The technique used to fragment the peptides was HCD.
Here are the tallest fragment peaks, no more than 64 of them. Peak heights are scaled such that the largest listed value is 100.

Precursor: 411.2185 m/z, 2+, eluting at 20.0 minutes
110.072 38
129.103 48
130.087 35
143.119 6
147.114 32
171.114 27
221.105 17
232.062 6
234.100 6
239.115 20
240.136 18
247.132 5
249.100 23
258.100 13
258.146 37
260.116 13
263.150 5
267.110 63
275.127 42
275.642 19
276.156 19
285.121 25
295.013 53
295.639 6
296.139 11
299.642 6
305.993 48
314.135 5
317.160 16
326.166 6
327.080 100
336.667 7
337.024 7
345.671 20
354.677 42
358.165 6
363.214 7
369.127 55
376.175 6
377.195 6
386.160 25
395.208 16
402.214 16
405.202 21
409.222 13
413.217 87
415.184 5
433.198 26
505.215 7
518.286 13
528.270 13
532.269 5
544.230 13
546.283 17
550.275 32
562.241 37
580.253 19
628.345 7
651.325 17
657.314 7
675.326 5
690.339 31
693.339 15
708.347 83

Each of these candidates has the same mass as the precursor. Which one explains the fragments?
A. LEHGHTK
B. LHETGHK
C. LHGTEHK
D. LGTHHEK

D, namely LGTHHEK. A count of matched b and y ions gives 4 for A, 4 for B, 6 for C and 13 for D.

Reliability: confident, 99%
Fragment ions:
413.217 y3
708.347 y6
267.110 int(HE)
129.103 y1-H2O
275.127 int(HH)
354.677 y6²⁺
110.072 Imm-H
258.146 y2-H2O
130.087 y1-NH3
550.275 y4
147.114 y1
690.339 y6-H2O
171.114 b2
433.198 int(GTHH)
249.100 int(HE-H2O)
345.671 y6-H2O²⁺
239.115 int(TH)
276.156 y2
275.642 y4²⁺
221.105 int(TH-H2O)
546.283 b5
651.325 y5
317.160 y5-H2O²⁺
395.208 y3-H2O
402.214 parent-H2O²⁺
409.222 b4
528.270 b5-H2O
518.286 a5
296.139 int(GTH)
657.314 b6-H2O
505.215 int(THHE)
143.119 a2
326.166 y5²⁺
376.175 int(THH)
358.165 int(THH-H2O)
675.326 b6
532.269 y4-H2O
247.132 int(HH-CO)